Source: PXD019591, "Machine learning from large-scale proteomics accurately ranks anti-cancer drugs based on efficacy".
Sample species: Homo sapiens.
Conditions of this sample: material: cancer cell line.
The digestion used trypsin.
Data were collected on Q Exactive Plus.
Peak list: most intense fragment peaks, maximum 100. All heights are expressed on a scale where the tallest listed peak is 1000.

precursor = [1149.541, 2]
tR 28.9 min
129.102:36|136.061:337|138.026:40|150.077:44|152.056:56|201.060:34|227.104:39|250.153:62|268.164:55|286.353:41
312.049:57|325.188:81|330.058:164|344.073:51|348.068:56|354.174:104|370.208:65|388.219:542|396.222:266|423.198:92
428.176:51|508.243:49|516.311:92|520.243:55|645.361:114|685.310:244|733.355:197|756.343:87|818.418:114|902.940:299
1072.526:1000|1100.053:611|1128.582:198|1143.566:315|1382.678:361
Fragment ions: y4 388.22, y5 +K 516.31, y6 +E 645.36, y11 1072.53, y12 +A 1143.57, y15 +PAA 1382.68, b3 +APV 268.16, b4 +Q 396.22, y1-H2O 129.10, y4-H2O 370.21, y19-H3PO4^2+ 902.94, b3-H2O 250.15, b8-H3PO4 818.42, b12-H3PO4 1128.58, internal PVQ 325.19, internal QPQ 354.17, internal PGGTD 428.18
Match: APVQPQQS(ph)PAAAPGGTDEKPSGK
Chance of being right: 0.90
Elemental formula: C94H153N28O37P; Share of listed intensity explained: 62%; Cleavages seen: 8 of 22; Species: Homo sapiens; Precursor neutral mass: 2297.067 Da; Residues whose order the peaks leave open: A1-V3, P5-S8, P9-A11, P13-D17, P20-K23